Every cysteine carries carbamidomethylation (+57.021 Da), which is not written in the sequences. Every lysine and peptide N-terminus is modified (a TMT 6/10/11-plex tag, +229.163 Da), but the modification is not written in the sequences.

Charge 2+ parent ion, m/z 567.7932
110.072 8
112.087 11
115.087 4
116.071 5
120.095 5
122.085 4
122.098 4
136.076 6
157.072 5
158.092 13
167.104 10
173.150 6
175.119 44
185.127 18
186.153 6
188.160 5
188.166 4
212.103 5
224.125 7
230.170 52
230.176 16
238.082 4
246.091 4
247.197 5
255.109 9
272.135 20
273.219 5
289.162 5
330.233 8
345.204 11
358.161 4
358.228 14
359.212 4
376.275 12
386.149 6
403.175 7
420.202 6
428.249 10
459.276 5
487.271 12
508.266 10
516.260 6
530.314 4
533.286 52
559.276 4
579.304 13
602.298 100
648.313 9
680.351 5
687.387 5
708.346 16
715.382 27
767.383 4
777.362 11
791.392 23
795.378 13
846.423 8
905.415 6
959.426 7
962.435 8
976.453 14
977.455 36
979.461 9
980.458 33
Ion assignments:
175.12,y1 +R
289.16,y2 +N
420.20,y3 +M
533.29,y4 +I
648.31,y5 +D
777.36,y6 +E
358.23,b1 +Q
487.27,b2 +E
602.30,b3 +D
715.38,b4 +I
846.42,b5 +M
158.09,y1-NH3
272.14,y2-NH3
403.18,y3-NH3
516.26,y4-NH3
330.23,a1
459.28,a2
687.39,a4
559.28,parent-NH3++
246.09,int MN
358.16,int EDI
112.09,imm(R-NH3)
230.17,tag ion
Top candidate: QEDIMNR
Chance of being right: 99%
Close rivals: none
PTMs: only the fixed ones; Theoretical neutral mass: 1133.5702 Da; Precursor mass error: +1.5 ppm; Share of listed intensity explained: 53%; Backbone bonds with an ion: 6 of 6; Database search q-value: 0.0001; Source protein: Nuclear pore complex protein Nup88 (NUP88, Q99567); Residues: 633-639; Measured neutral mass: 1133.572 Da; Order taken from the database: none

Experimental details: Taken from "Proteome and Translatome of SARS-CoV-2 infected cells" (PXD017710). Source organism: Homo sapiens. Digested with trypsin. Instrument used: Q Exactive HF. Fragmentation used: HCD.